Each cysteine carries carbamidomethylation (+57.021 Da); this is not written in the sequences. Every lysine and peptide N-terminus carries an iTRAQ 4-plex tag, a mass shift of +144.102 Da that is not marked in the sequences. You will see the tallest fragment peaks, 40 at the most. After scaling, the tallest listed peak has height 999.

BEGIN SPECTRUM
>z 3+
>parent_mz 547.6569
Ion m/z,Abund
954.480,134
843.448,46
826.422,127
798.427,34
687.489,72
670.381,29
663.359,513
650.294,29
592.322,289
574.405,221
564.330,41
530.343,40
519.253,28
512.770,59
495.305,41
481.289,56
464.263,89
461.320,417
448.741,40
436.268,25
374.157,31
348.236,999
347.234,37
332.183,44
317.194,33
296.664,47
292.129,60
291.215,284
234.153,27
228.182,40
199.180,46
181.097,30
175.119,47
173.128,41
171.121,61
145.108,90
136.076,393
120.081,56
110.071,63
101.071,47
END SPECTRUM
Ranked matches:
1. ATFQAYQILIGK, confident, 99%
Chemical formula: C72[13C]6H125N17[15N]2O19
Theoretical neutral mass: 1639.9541 Da
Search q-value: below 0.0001
Neutral mass: 1639.949 Da
Order not fixed by the main ion series: A1-T2
Peak labels: 101.071 (imm(Q)), 120.081 (imm(F)), 136.076 (imm(Y)), 145.108 (intact tag), 291.215 (y1), 292.129 (int(YQ)), 317.194 (b2), 348.236 (y2), 436.268 (a3), 461.320 (y3), 464.263 (b3), 564.330 (a4), 574.405 (y4), 592.322 (b4), 663.359 (b5), 687.489 (y5), 798.427 (a6), 826.422 (b6), 954.480 (b7)

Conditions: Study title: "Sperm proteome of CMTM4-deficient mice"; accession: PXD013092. Biological source: Mus musculus. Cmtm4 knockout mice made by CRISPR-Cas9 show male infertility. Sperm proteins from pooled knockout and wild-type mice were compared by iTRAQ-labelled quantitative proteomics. Sample details: material: sperm; itraq mix: Cmtm4 knockout and wild type. The sample was digested using trypsin. The instrument used was Q Exactive.